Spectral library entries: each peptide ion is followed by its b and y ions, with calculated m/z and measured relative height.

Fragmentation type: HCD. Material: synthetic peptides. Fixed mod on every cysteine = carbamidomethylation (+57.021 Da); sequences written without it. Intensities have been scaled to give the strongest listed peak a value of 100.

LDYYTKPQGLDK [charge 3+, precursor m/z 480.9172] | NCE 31
147.1128	47	y1
216.6263	1	y4++
229.1183	72	b2
262.1397	17	y2
280.6556	1	y5++
329.1819	8	y6++
392.1816	5	b3
392.6974	1	b6++
393.2294	13	y7++
432.2453	23	y4
441.2238	3	b7++
443.7533	28	y8++
525.2849	28	y9++
606.8166	29	y10++
647.8193	1	b11++
657.3566	100	y6
664.3301	30	y11++
785.4516	20	y7
886.4993	27	y8
1049.5626	15	y9
1066.5204	5	b9

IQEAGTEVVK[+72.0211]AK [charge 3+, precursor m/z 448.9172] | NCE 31
147.1128	22	y1
218.1499	35	y2
242.1499	19	b2
259.1708	11	y4++
308.7050	2	y5++
371.1925	21	b3
418.2660	72	y3
423.7502	1	y7++
442.2296	8	b4
499.2511	9	b5
517.3344	100	y4
600.2988	9	b6
616.4028	47	y5
729.3414	16	b7
745.4454	9	y6
828.4098	1	b8
846.4931	1	y7
903.5146	1	y8
927.4782	1	b9

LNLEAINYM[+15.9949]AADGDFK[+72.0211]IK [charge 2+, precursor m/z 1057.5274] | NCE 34
147.1128	35	y1
228.1343	94	b2
260.1969	19	y2
341.2183	28	b3
607.3813	20	y4
779.4298	21	y6
894.4567	20	y7
965.4938	19	y8
1036.5310	100	y9
1346.6296	24	y11

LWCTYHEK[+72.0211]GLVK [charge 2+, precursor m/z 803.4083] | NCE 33
147.1128	67	y1
246.1812	45	y2
300.1707	100	b2
416.2867	28	y4
523.2875	9	y8++
573.8113	10	y9++
616.4028	46	y5
745.4454	67	y6
882.5043	83	y7
1045.5676	57	y8
1146.6154	79	y9
1247.5514	17	b9

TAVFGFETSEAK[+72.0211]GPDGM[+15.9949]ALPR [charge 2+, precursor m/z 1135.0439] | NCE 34
173.0921	42	b2
175.1190	65	y1
272.1605	20	b3
272.1717	85	y2
385.2558	16	y3
456.2929	14	y4
476.2504	9	b5
660.3497	39	y6
775.3767	13	y7
872.4294	27	y8
929.4509	100	y9
1129.5670	38	y10
1200.6041	31	y11
1329.6467	17	y12
1416.6787	21	y13
1517.7264	27	y14
1646.7690	18	y15

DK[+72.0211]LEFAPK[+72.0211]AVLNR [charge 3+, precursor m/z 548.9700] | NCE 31
175.1190	59	y1
289.1619	11	y2
316.1503	55	b2
402.2459	26	y3
429.2344	31	b3
435.2638	100	y7++
501.3144	34	y4
558.2770	34	b4
572.3515	86	y5
705.3454	13	b5
765.4379	4	y12++
772.4676	19	y6
776.3825	25	b6
869.5203	66	y7
873.4352	4	b7
940.5574	4	y8
1087.6259	5	y9
1144.5885	4	b9

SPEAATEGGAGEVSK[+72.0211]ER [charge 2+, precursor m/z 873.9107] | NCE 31
175.1190	100	y1
185.0921	3	b2
304.1616	3	y2
314.1347	3	b3
385.1718	3	b4
456.2089	4	b5
502.7540	3	y9++
504.2776	1	y3
557.2566	4	b6
800.3421	1	b9
819.4207	1	y6
871.3792	1	b10
876.4421	5	y7
1004.5007	4	y9
1057.4432	1	b12
1061.5222	7	y10
1190.5648	4	y11
1291.6124	3	y12
1433.6866	1	y14